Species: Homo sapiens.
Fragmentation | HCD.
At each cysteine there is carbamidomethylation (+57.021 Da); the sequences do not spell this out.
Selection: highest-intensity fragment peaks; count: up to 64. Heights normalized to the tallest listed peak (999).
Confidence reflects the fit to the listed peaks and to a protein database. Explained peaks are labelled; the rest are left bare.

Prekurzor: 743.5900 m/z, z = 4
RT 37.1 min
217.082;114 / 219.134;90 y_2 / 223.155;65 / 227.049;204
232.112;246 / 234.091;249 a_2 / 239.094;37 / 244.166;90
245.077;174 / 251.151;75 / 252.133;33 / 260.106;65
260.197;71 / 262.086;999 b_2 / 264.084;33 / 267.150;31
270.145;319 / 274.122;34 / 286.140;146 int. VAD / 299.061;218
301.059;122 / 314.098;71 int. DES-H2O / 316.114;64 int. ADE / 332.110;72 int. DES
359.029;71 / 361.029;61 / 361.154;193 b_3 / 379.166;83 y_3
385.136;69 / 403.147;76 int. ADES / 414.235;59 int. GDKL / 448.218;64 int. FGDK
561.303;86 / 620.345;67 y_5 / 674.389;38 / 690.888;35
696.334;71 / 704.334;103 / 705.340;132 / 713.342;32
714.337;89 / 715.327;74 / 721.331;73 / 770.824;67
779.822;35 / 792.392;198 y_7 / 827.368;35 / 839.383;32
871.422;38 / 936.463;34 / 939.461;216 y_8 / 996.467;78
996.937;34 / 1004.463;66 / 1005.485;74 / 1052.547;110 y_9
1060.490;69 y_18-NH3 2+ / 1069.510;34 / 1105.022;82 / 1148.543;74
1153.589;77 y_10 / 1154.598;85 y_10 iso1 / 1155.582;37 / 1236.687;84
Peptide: TCVADESAENCDKSLHTLFGDKLCTV via the M+1 peak
Estimated confidence: likely
Not ruled out: TCVADESAEN(deam)CDKSLHTLFGDKLCTV, unlikely
Organism: Homo sapiens
Observed mass: 2970.331 Da (M+1 peak)